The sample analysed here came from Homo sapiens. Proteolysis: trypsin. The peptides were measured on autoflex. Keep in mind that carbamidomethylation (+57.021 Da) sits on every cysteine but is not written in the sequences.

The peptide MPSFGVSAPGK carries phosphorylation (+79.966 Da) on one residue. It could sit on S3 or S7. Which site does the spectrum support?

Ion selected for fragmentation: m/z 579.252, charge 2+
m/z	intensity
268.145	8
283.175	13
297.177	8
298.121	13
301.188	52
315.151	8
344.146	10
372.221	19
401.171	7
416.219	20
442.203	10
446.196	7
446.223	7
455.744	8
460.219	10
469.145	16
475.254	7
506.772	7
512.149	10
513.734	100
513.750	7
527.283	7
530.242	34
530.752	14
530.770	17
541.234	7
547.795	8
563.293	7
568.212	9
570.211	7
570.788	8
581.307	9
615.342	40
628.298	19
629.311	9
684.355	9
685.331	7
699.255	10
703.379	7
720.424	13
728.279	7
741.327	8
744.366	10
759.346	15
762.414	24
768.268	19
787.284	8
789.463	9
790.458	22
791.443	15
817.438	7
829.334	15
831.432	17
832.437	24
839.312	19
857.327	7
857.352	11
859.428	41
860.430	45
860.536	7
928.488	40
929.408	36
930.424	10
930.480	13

The residue carrying it is S3: MPS[Phospho]FGVSAPGK. For y7 at 615.342, b6 at 699.255 and y8 at 762.414, S3 gives a match and placement on S7 gives none.

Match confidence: confident, 99%
Peak identities:
  301.188 y3 +PGK
  372.221 y4 +A
  615.342 y7 +GVS
  762.414 y8 +F
  929.408 y9 +S[Phospho]
  513.734 y10++ +P
  699.255 b6
  857.327 b8 +SA
  283.175 y3-H2O
  831.432 y9-H3PO4
  416.219 y9-H3PO4++
  928.488 y10-H3PO4
  298.121 b3-H3PO4
  768.268 b7-H2O
  759.346 b8-H3PO4
  839.312 b8-H2O
  469.145 internal PS[Phospho]FG
  568.212 internal PS[Phospho]FGV